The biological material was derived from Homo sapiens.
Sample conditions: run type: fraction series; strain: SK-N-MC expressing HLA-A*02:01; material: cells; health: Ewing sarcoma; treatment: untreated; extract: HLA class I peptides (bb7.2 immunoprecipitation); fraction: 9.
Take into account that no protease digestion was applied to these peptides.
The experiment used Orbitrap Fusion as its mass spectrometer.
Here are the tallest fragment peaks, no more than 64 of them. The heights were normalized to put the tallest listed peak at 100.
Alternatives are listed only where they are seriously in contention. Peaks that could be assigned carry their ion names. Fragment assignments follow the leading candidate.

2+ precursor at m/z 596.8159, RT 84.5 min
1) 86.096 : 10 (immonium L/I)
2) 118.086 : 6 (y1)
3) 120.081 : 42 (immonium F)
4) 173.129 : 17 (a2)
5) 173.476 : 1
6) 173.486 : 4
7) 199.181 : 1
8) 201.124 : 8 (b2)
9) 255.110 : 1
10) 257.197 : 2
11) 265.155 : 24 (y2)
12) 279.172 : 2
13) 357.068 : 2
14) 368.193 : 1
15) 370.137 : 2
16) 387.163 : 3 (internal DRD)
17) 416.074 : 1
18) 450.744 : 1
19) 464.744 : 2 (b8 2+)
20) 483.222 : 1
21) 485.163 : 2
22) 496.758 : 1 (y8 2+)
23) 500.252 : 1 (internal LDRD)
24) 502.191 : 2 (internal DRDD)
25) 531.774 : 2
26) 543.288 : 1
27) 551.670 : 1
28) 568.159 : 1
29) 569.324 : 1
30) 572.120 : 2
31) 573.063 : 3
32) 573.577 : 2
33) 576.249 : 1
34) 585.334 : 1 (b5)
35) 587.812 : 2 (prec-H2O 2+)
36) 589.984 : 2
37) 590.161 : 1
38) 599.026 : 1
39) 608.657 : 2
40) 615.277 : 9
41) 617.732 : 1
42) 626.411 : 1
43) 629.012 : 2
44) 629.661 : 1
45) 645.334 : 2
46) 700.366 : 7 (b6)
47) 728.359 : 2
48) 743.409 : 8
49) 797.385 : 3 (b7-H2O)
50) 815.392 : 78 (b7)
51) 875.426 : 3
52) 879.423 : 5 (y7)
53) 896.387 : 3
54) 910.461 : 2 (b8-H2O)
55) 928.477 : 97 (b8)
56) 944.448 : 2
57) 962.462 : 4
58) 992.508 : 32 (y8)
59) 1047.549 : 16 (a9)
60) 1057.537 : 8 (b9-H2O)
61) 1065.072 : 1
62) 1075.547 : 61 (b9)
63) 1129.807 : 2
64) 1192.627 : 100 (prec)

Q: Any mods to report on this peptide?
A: No reportable modification.

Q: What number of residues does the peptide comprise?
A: Residues: 10.

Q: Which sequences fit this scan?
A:
1. SILDRDDIFV	almost certain

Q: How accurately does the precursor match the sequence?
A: Calculated m/z: 596.8141; error: +3.1 ppm.